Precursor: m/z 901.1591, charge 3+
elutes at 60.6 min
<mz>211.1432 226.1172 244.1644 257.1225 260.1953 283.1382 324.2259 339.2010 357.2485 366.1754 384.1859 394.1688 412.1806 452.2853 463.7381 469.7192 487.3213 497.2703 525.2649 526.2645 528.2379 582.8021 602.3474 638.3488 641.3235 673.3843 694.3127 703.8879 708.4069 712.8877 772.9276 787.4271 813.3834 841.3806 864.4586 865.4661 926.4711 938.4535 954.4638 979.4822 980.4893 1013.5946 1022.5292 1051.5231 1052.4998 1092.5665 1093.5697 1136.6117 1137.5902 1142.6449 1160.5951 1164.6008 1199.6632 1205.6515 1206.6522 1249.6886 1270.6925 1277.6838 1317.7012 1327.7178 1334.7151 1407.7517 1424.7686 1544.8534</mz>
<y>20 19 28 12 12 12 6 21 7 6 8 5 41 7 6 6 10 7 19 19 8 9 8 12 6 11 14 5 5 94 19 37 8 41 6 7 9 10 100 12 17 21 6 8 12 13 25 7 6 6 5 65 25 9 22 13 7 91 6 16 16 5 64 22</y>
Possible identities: {"GIEEGAHFIPLIPGAGEIINADNIIK": 0.99}
Modifications: none | Molecular formula: C123H197N31O37 | Precursor mass error: +2.5 ppm | Explained intensity: 74% | Backbone bonds with an ion: 16 of 25 | Neutral mass: 2700.455 Da
Assigned peaks: y2 260.20; y4 487.32; y4++ 244.16; y5 602.35; y6 673.38; y7 787.43; y9 1013.59; y10 1142.64; y11 1199.66; y12 1270.69; y13 1327.72; y14 1424.77; y14++ 712.89; b7 694.31; b8 841.38; b9 954.46; b10 1051.52; b10++ 526.26; b11 1164.60; b11++ 582.80; b12 1277.68; y14-NH3 1407.75; y14-H2O++ 703.89; a8 813.38; a9 926.47; a11 1136.61; a12 1249.69; internal IP 211.14; internal PGA 226.12; internal PGAG 283.14; internal IPL 324.23; internal IPGA 339.20; internal PGAGE 412.18; internal PGAGEI 525.26

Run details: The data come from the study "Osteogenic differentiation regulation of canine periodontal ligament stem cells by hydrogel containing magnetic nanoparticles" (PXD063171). The sample derives from Canis lupus lupus. Recorded for this sample: material: periodontal ligament stem cells. The protease used was trypsin. Acquisition was done on Q Exactive.